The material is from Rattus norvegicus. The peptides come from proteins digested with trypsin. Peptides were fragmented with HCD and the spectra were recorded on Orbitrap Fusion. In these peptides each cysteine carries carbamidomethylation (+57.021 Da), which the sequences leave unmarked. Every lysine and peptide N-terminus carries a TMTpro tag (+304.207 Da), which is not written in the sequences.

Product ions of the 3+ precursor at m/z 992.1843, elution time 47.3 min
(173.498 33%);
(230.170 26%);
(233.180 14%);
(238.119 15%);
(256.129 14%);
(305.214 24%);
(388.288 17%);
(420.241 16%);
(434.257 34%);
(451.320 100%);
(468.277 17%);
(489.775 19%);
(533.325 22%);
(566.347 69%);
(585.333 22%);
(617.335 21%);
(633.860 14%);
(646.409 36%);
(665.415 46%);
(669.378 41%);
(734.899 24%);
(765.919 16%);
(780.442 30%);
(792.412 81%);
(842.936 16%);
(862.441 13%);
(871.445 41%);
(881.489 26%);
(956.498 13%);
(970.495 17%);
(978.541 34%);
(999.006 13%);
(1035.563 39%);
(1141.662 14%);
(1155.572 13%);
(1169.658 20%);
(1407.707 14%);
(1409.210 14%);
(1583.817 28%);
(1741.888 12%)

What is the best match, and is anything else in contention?
1) EGPRPLSQPAMDTGPTGPTDVDK (0.99)

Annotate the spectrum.
451.320 -> y(1) | 792.412 -> b(12)++ | 566.347 -> y(2) | 665.415 -> y(3) | 669.378 -> b(10)++ | 871.445 -> b(14)++ | 1035.563 -> y(7) | 434.257 -> b(1) | 978.541 -> y(6) | 780.442 -> y(4) | 1583.817 -> b(12) | 881.489 -> y(5) | 734.899 -> b(11)++ | 305.214 -> intact tag | 585.333 -> b(8)++ | 617.335 -> y(9)++ | 1169.658 -> b(8) | 489.775 -> y(6)++ | 970.495 -> b(16)++ | 842.936 -> b(13)++ | 238.119 -> internal TGP-H2O | 633.860 -> b(9)++ | 1141.662 -> a(8) | 256.129 -> internal TGP | 999.006 -> b(17)++ | 862.441 -> b(14)-H2O++ | 1155.572 -> b(20)++ | 1741.888 -> b(14)

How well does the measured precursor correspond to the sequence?
Compared with the calculated m/z (992.1860), the error amounts to -1.8 ppm.

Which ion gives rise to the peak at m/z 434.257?
Peak at m/z 434.257, assigned b(1): the first residue (E), charge 1+.

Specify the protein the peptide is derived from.
RCG51505, isoform CRA_a (Palm3, A6IYB5), residues 133 to 155.

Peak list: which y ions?
y1, y2, y3, y4, y5, y6, y7 and y9.